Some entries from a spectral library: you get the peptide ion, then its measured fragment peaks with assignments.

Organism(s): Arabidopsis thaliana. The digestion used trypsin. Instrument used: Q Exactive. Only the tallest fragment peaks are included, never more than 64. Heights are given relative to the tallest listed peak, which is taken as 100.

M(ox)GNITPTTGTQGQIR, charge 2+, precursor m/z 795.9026
141.07|2 (b2-CH4SO)
175.12|5 (y1)
200.14|2 (int NI-CO)
204.08|3
205.07|21 (b2)
228.14|2 (int NI)
255.11|3 (b3-CH4SO)
285.16|1 (int GNI)
289.16|4
291.11|4 (a3)
295.14|1
302.08|2 (b3-NH3)
303.18|2
311.17|1 (int NIT-H2O)
319.11|21 (b3)
329.18|2 (int NIT)
330.11|2
368.20|2 (b4-CH4SO)
385.12|1
387.17|4
402.15|3
404.20|9 (a4)
420.16|2
432.19|10 (b4)
434.20|2
451.23|4
452.22|2
469.24|3 (b5-CH4SO)
473.29|3 (y4)
487.23|2
488.22|2
498.20|4
505.25|2 (a5)
515.23|6 (b5-H2O)
516.22|4 (b5-NH3)
529.78|3 (y10++)
533.24|5 (b5)
601.34|2 (y5)
617.34|1
702.40|2 (y6)
704.38|1
705.38|1
733.36|1
742.39|4 (y7-NH3)
755.39|1
759.42|7 (y7)
818.42|2
819.41|1
860.46|5 (y8)
961.51|4 (y9)
965.49|2
966.49|3
985.47|1
1014.54|2
1040.56|4 (y10-H2O)
1041.54|5 (y10-NH3)
1058.56|100 (y10)
1115.59|7
1141.60|2 (y11-H2O)
1142.60|2 (y11-H2O iso1)
1159.61|31 (y11)
1272.70|7 (y12)
1454.73|1
Reliability: confident

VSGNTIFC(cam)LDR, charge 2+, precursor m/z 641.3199
120.08|25 (imm F)
129.10|15
130.09|3
136.08|22
141.10|3
143.12|11
145.06|3 (int SG)
147.11|9
158.09|3 (y1-NH3)
159.11|20 (a2)
169.10|4 (b2-H2O)
169.13|3
171.11|23
173.09|3
173.13|5
175.12|39 (y1)
183.11|3
185.17|3
187.11|16 (b2)
197.13|3
199.11|3
201.12|4
216.10|3 (int NT)
218.15|4
226.12|10 (b3-H2O)
242.15|5
255.11|4
259.10|4 (int SGN)
270.18|4
273.12|14 (y2-NH3)
283.14|5
284.20|3
290.15|4 (y2)
316.13|3
342.14|13
355.23|3
403.23|5 (y3)
428.22|5
441.21|5 (b5-H2O)
511.25|4 (y8-NH3++)
563.26|25 (y4)
643.34|3
710.33|100 (y5)
713.43|15
823.42|42 (y6)
900.35|6
924.47|24 (y7)
1013.43|9
1038.50|5 (y8)
1078.51|5 (y9-NH3)
1095.54|30 (y9)
1164.56|3 (y10-H2O)
1165.54|12 (y10-NH3)
1166.57|3
1182.56|27 (y10)
1184.55|4
Reliability: confident

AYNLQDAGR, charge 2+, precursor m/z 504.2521
120.08|96
129.10|26
130.09|4
136.08|100 (imm Y)
145.10|5
147.11|15
158.09|13 (y1-NH3)
175.12|74 (y1)
176.11|43
200.14|19
201.12|5
207.11|90 (a2)
221.13|37
222.66|7
229.12|6
231.11|17
235.11|34 (b2)
244.17|33
247.11|6
249.12|17
258.15|6
275.17|4
278.11|7 (int YN)
287.18|57
303.18|48 (y3)
305.16|5
349.15|16 (b3)
380.21|6
401.18|5 (y4-NH3)
418.21|27 (y4)
427.28|7
430.74|26
451.89|5
464.74|4
482.26|5
495.27|16
529.24|18 (y5-NH3)
530.25|5
546.27|43 (y5)
547.26|13
556.33|4
573.35|6
659.35|42 (y6)
669.33|5
671.35|8
741.40|6
742.39|42
745.31|5
756.37|26 (y7-NH3)
759.41|8
773.39|69 (y7)
774.40|26
784.36|5
833.43|13
843.43|15
851.42|21
947.43|5
Reliability: confident